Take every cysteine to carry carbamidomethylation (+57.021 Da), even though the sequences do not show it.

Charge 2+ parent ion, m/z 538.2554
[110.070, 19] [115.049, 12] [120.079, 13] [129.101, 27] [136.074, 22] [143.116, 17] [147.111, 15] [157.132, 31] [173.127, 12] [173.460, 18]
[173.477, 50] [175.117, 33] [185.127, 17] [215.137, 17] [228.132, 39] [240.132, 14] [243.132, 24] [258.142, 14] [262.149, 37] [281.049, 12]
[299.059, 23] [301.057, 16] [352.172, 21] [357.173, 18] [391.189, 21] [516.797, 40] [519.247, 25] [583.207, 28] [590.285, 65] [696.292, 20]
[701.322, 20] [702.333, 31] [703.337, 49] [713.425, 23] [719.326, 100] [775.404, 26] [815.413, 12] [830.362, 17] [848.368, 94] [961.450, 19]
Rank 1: [+43.0058]-ALEEAQESR [85%]
Molecular formula: C42H70N14O19
Explained intensity: 47%
Bonds covered: 8 of 8
Source protein: Myosin-11-like isoform X1 (ROHU_015601, A0A498NNZ3)
Organism: Labeo rohita
Observed mass: 1074.496 Da
Stretches of unproven order: none
Fragment ions: 175.117 is y1; 262.149 is y2; 391.189 is y3; 519.247 is y4; 590.285 is y5; 719.326 is y6; 848.368 is y7; 961.450 is y8; 115.049 is b1; 228.132 is b2; 357.173 is b3; 830.362 is y7-H2O; 215.137 is internal-LE-CO; 243.132 is internal-LE

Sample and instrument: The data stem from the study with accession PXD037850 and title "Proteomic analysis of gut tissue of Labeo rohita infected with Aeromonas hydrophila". The sample was prepared from Labeo rohita. Peptides were generated by digestion with trypsin. Instrument and fragmentation method: Orbitrap Fusion, HCD.